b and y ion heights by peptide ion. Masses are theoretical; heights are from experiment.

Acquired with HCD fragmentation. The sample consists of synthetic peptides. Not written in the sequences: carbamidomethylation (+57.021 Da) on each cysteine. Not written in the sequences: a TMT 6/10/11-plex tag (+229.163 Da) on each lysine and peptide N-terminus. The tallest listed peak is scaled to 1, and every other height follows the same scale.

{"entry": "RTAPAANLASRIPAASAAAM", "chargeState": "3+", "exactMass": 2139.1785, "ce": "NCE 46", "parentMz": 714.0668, "mz_array": [150.058,193.639,221.095,244.163,279.682,328.208,363.727,386.271,399.245,456.267,487.319,512.809,548.327,558.356,591.843,655.409,669.894,726.446,797.483,810.481,845.999,889.515,911.526,1024.610,1095.647,1116.583], "intensity_array": [1.000,0.040,0.330,0.030,0.070,0.140,0.240,0.180,0.170,0.620,0.080,0.240,0.210,0.080,0.100,0.060,0.300,0.210,0.210,0.130,0.090,0.090,0.340,0.040,0.050,0.050], "ion": ["y1","b1^2","y2","b2^2","b3^2","b4^2","b5^2","b1","b6^2","b7^2","b2","b8^2","b9^2","b3","b10^2","b4","b11^2","b5","b6","b14^2","b15^2","b16^2","b7","b8","b9","y12"]}

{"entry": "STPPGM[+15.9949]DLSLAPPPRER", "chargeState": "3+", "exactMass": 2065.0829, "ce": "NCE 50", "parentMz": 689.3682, "mz_array": [175.119,279.161,304.162,317.202,327.688,376.214,411.733,418.250,468.275,515.303,557.315,568.333,612.355,654.368,669.377,751.421,816.412,822.458,931.439,935.542,1022.574], "intensity_array": [0.310,0.020,0.060,0.330,0.130,0.110,0.030,1.000,0.010,0.060,0.070,0.010,0.060,0.120,0.360,0.130,0.020,0.040,0.050,0.010,0.010], "ion": ["y1","y4^2","y2","b1","y5^2","y6^2","y7^2","b2","y8^2","b3","y4","y10^2","b4","y5","b5","y6","b6","y7","b7","y8","y9"]}

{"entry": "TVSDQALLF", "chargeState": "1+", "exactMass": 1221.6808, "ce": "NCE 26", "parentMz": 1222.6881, "mz_array": [331.218,430.286,517.318,632.345,760.404,831.441,944.525,1057.609], "intensity_array": [0.040,0.100,0.060,0.430,0.250,0.510,0.940,1.000], "ion": ["b1","b2","b3","b4","b5","b6","b7","b8"]}

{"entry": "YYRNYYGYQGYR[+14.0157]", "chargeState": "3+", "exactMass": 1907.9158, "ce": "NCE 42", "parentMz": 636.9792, "mz_array": [189.135,352.198,356.703,393.234,409.219,413.724,495.256,537.278,556.297,576.787,605.298,686.830,700.341,712.398,750.859,757.363,758.852,779.370,860.901,920.426,1083.489,1197.532,1209.589,1372.652], "intensity_array": [1.000,0.050,0.190,1.000,0.240,0.090,0.070,0.190,0.740,0.070,0.260,0.160,0.130,0.030,0.180,0.630,0.110,0.110,0.140,0.320,0.110,0.090,0.050,0.040], "ion": ["y1","y2","b3^2","b1","y3","b4^2","b5^2","y4","b2","b6^2","b7^2","b8^2","y5","b3","b9^2","y6","y11^2","b10^2","b11^2","y7","y8","y9","b7","b8"]}